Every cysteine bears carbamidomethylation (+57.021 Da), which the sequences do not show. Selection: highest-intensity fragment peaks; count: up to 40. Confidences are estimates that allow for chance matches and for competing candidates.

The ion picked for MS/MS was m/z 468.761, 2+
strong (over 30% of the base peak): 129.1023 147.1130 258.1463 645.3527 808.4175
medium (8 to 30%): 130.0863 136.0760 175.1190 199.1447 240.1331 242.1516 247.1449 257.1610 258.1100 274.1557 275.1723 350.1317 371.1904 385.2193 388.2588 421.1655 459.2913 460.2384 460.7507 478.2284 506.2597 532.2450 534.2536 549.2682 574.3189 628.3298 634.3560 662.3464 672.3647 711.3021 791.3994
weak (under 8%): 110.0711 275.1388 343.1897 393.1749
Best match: KYADALQK [very high]
Monoisotopic mass: 935.5076 Da | Matched intensity: 76% | Bond coverage: 7 of 7 | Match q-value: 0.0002 | Observed mass: 935.507 Da
Matched peaks:
147.1130 → y1
275.1723 → y2
388.2588 → y3
459.2913 → y4
574.3189 → y5
645.3527 → y6
808.4175 → y7
478.2284 → b4
549.2682 → b5
275.1388 → b5^2
662.3464 → b6
129.1023 → y1-H2O
130.0863 → y1-NH3
257.1610 → y2-H2O
258.1463 → y2-NH3
628.3298 → y6-NH3
791.3994 → y7-NH3
274.1557 → b2-H2O
532.2450 → b5-NH3
634.3560 → a6
242.1516 → int. LQ
258.1100 → int. ADA
350.1317 → int. YAD
371.1904 → int. ADAL
136.0760 → immonium Y

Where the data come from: The origin of the sample is Bos taurus. Sample conditions: strain: Holstein; material: rumen epithelium. The proteins had been digested by trypsin. Mass spectrometer: Q Exactive HF. Fragmentation method: HCD.